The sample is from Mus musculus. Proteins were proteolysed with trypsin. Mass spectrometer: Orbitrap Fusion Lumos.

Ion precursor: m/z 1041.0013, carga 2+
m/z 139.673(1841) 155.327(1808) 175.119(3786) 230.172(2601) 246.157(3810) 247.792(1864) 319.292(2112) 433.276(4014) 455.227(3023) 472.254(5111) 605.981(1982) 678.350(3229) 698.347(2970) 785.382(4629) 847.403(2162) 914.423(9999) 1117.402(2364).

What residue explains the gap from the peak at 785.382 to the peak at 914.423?
The difference is 129.041, which corresponds to glutamate (E), residue mass 129.043.

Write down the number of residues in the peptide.
The peptide has 16 residues.

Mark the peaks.
175.12 -> y1; 246.16 -> y2; 433.28 -> b1; 455.23 -> y4-NH3; 472.25 -> y4; 678.35 -> b3; 698.35 -> y6; 785.38 -> y7; 914.42 -> y8

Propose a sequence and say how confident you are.
[+304.2071]-QMNLGFGDESPEPEAR (high)

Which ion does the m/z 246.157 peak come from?
m/z: 246.157 | Ion: y2 | Description: the last 2 residues (AR), charge 1+

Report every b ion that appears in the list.
b1 and b3.

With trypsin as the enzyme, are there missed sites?
Missed cleavages: none.

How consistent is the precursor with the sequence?
Taking 1041.0001 as the calculated m/z, the error equals +1.2 ppm.